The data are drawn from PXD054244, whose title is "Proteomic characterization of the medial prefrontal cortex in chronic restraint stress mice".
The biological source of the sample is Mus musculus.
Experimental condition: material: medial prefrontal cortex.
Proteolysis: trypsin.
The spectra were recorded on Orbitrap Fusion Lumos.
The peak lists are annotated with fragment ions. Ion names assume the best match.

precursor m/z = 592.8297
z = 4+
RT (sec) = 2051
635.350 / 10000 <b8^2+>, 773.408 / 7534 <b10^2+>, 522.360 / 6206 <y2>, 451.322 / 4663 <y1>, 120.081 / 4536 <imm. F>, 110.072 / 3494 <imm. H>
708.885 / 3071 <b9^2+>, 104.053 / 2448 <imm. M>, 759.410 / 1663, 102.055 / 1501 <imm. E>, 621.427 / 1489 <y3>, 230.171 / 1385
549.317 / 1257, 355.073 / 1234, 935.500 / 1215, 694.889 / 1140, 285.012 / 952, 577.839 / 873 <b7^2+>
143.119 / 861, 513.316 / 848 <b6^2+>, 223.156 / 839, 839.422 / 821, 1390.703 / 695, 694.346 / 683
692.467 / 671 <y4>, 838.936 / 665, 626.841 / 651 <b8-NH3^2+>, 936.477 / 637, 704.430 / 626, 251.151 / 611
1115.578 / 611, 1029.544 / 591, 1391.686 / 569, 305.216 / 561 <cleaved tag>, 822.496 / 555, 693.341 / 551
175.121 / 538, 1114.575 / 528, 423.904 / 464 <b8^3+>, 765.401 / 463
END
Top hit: [TMTpro]-RVHVTQEDFEMAVAK[TMTpro]
P(correct): 99%
Monoisotopic mass: 2367.2866 Da
Precursor error: +1.3 ppm
Bonds covered: 9 of 14
Protein: 26S proteasome regulatory subunit 8 (Psmc5, P62196)
Species: Mus musculus
Measured neutral mass: 2367.290 Da